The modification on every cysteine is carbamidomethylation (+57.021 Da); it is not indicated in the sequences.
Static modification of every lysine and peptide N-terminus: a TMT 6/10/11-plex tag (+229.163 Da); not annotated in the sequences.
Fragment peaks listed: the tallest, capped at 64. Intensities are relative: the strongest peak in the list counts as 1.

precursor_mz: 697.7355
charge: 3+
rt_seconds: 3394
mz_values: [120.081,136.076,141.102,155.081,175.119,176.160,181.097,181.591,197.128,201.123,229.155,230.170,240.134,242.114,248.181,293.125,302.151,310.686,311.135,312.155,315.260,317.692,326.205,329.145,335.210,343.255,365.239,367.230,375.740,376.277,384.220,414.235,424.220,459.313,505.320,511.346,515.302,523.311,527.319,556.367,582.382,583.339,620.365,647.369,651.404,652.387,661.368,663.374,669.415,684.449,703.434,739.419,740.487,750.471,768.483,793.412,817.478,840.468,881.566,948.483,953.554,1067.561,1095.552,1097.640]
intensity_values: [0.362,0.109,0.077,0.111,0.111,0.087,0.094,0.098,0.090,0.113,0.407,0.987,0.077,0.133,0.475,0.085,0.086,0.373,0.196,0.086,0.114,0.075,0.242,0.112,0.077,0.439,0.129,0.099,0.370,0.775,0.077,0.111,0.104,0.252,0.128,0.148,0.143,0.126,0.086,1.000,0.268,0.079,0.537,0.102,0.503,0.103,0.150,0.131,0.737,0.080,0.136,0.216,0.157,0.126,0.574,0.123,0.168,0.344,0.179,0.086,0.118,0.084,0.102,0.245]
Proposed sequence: LPAASVLTDINFPM[+15.9949]K
Match confidence: 99%
Could also be: none
Modifications: oxidation on M14
Formula: C90[13C]8H161N19[15N]2O26S
Theoretical neutral mass: 2090.1851 Da
Error: -0.2 ppm
Intensity explained: 59%
Cleavages seen: 11 of 14
From protein: Adhesion G protein-coupled receptor B3 (Adgrb3, D4A831)
Position in protein: 709-723
Species: Rattus norvegicus
Observed mass: 2090.185 Da
Order not fixed by the main ion series: P2-A3, T8-D9, I10-N11
Peak annotations: 120.081 immonium F; 230.170 whole tag; 240.134 internal PAA; 310.686 y3++; 315.260 a1; 343.255 b1; 376.277 y1; 384.220 y4++; 459.313 y2-CH4SO; 511.346 b3; 523.311 y2; 556.367 y3-CH4SO; 582.382 b4; 620.365 y3; 651.404 b5-H2O; 669.415 b5; 703.434 y4-CH4SO; 740.487 a6; 750.471 b6-H2O; 768.483 b6; 817.478 y5-CH4SO; 881.566 b7; 1097.640 b9

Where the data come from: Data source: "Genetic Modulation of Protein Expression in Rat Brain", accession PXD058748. Organism(s): Rattus norvegicus. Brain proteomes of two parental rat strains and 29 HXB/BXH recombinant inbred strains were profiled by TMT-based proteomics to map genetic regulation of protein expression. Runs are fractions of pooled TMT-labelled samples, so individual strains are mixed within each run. The sample: material: whole brain. Digestion protease: trypsin. Run on Orbitrap Fusion, fragmented with HCD.